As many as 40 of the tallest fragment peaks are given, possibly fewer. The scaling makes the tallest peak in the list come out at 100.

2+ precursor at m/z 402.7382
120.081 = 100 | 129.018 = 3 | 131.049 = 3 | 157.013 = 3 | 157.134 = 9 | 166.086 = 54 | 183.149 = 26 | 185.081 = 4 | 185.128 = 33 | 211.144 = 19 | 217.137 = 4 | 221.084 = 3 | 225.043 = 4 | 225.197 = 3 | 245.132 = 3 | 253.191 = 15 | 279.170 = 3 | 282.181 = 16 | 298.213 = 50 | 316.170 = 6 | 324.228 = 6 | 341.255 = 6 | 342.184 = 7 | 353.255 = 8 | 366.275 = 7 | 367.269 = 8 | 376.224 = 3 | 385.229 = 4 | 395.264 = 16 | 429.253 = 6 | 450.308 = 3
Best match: IALMPLF (95%)
Modifications: none | Formula: C40H65N7O8S | Monoisotopic mass: 803.4615 Da | Error: +0.4 ppm | Species: Mus musculus | Termini: one end was not made by the enzyme | Order not shown by the fragments: I1-A2
Peaks accounted for:
  120.081 F immonium
  157.134 a2
  166.086 y1
  183.149 internal-PL-CO
  185.128 b2
  211.144 internal-PL
  217.137 internal-LM-CO
  245.132 internal-LM
  279.170 y2
  298.213 b3
  316.170 internal-ALM
  342.184 internal-LMP
  376.224 y3
  429.253 b4

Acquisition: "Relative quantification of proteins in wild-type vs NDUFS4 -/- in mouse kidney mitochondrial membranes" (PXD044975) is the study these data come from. The sample material stems from Mus musculus. The sample: material: kidney mitochondrial membranes; genotype: wild type; health: healthy; time: age 4-5 weeks. Proteins were subjected to digestion with trypsin. Precursors were fragmented using HCD; instrument: Q Exactive HF.